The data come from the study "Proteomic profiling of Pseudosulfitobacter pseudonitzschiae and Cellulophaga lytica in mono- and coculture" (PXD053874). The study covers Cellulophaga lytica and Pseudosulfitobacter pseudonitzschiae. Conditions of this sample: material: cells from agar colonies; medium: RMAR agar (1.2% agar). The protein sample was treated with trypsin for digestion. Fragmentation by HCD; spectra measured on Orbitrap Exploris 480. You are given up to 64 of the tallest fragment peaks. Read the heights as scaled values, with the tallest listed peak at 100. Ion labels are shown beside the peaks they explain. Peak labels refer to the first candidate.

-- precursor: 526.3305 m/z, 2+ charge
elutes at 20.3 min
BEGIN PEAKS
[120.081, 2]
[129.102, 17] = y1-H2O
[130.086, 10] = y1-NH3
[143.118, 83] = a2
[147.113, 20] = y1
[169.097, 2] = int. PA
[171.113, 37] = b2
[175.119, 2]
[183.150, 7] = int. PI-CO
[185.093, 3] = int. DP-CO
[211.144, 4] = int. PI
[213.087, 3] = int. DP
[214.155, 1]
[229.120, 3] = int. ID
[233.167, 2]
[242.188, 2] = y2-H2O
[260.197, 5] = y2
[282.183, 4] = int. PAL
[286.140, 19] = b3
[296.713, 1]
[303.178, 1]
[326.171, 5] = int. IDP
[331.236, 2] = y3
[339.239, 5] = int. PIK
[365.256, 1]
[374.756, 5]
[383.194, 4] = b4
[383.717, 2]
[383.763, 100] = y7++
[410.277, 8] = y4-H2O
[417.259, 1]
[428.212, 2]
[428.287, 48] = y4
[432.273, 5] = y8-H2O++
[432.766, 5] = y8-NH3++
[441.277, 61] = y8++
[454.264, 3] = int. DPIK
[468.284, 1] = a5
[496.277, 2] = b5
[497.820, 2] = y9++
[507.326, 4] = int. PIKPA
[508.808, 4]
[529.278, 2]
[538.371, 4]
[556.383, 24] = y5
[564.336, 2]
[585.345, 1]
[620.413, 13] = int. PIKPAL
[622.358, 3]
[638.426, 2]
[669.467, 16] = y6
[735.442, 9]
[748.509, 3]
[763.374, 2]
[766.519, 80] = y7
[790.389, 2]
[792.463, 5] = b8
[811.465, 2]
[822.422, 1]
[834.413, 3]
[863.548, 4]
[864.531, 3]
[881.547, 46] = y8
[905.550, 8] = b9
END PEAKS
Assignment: GIDPIKPALK
P(correct): 99%
Molecular formula: C49H86N12O13; Mass error: +2.6 ppm; Matched intensity: 91%; Backbone bonds with an ion: 9 of 9; Precursor neutral mass: 1050.646 Da; Stretches of unproven order: none